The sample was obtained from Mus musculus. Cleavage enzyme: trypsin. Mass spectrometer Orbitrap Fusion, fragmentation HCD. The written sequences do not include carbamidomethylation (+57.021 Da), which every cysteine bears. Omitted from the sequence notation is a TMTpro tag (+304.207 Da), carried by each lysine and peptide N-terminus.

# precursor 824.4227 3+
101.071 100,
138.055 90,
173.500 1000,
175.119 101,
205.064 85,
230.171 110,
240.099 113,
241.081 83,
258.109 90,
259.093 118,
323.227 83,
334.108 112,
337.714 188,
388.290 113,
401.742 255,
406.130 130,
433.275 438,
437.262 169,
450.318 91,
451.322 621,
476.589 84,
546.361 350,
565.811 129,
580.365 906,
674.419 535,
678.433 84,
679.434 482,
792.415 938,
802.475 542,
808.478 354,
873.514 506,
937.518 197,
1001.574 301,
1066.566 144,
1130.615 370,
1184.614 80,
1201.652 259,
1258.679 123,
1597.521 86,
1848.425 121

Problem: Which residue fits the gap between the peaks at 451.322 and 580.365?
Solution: The observed gap, 129.043, agrees with the residue mass of glutamate (E), 129.043.

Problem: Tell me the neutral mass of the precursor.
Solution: The calculation (m/z − 1.00728) × 3 returns 2470.246 Da.

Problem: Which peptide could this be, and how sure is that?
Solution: QLQQAQEAGM(+15.99)EEEVEK, probability 0.99

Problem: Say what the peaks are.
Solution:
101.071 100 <imm. Q>,
138.055 90 <?>,
173.500 1000 <?>,
175.119 101 <?>,
205.064 85 <internal GM(+15.99)>,
230.171 110 <?>,
240.099 113 <internal QE-H2O>,
241.081 83 <internal EE-H2O>,
258.109 90 <internal QE>,
259.093 118 <internal EE>,
323.227 83 <?>,
334.108 112 <internal GM(+15.99)E>,
337.714 188 <?>,
388.290 113 <?>,
401.742 255 <?>,
406.130 130 <internal M(+15.99)EE>,
433.275 438 <b1>,
437.262 169 <?>,
450.318 91 <?>,
451.322 621 <y1>,
476.589 84 <?>,
546.361 350 <b2>,
565.811 129 <?>,
580.365 906 <y2>,
674.419 535 <b3>,
678.433 84 <?>,
679.434 482 <y3>,
792.415 938 <?>,
802.475 542 <b4>,
808.478 354 <y4>,
873.514 506 <b5>,
937.518 197 <y5>,
1001.574 301 <b6>,
1066.566 144 <y6>,
1130.615 370 <b7>,
1184.614 80 <?>,
1201.652 259 <b8>,
1258.679 123 <b9>,
1597.521 86 <?>,
1848.425 121 <?>

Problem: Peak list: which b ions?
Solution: b1, b2, b3, b4, b5, b6, b7, b8 and b9.

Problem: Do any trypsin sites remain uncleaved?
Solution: Zero missed sites.

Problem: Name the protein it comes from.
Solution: Flap endonuclease 1 (Fen1, P39749), residues 108 to 123.

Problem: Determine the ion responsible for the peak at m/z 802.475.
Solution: The m/z 802.475 peak is b4, meaning the first 4 residues (QLQQ), charge 1+.